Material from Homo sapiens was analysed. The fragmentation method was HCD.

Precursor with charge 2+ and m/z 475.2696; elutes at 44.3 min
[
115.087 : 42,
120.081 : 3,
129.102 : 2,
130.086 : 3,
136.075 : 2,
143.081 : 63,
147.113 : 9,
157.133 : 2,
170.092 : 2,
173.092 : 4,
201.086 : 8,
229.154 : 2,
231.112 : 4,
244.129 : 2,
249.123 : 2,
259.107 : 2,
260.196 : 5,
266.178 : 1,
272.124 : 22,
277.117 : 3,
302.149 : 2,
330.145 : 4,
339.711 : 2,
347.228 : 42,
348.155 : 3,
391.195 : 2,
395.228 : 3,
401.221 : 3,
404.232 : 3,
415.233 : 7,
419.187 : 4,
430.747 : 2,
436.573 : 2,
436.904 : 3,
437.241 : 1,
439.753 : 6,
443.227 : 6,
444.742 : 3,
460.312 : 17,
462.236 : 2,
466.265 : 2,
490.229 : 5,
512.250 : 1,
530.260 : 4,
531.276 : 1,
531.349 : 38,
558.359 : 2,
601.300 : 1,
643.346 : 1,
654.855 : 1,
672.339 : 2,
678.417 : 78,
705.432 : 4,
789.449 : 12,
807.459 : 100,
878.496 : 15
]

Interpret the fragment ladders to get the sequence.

Given a precursor m/z of 475.2696 and a charge of 2+, the neutral mass equals 948.525 Da.

From a start of water plus a proton (19.018), the y ions read from the C-terminal end:
y1 147.113: +128.095 = K
y2 260.196: +113.083 = L/I
y3 347.228: +87.032 = S
y4 460.312: +113.084 = L/I
y5 531.349: +71.037 = A
y6 678.417: +147.068 = F
y7 807.459: +129.042 = E
y8 878.496: +71.037 = A
Delta mass, final y ion to intact peptide (MH+): 71.04 = A

b ions: N-terminus first, starting mass one proton (1.007):
b2 143.081: +142.074 = tentatively A + A
b3 272.124: +129.043 = E
b4 419.187: +147.063 = F
b5 490.229: +71.042 = A

The peptide that matches is AAEFAISIK, with a calculated mass of 948.528 Da. The steps do not tell L from I, so the letters chosen there are not shown by the ladders.

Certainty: 0.99
Interpreted peaks: 115.087 a2; 120.081 Imm-F; 129.102 y1-18; 130.086 y1-17; 143.081 b2; 147.113 y1; 173.092 int. AE-28; 201.086 int. AE; 244.129 a3; 249.123 int. EF-28; 259.107 int. EF-18; 260.196 y2; 266.178 y5^2+; 272.124 b3; 277.117 int. EF; 330.145 int. AEF-18; 339.711 y6^2+; 347.228 y3; 348.155 int. AEF; 391.195 a4; 395.228 y7-18^2+; 404.232 y7^2+; 419.187 b4; 430.747 y8-18^2+; 439.753 y8^2+; 460.312 y4; 462.236 a5; 466.265 parent-18^2+; 490.229 b5; 531.349 y5; 672.339 b7-18; 678.417 y6; 789.449 y7-18; 807.459 y7; 878.496 y8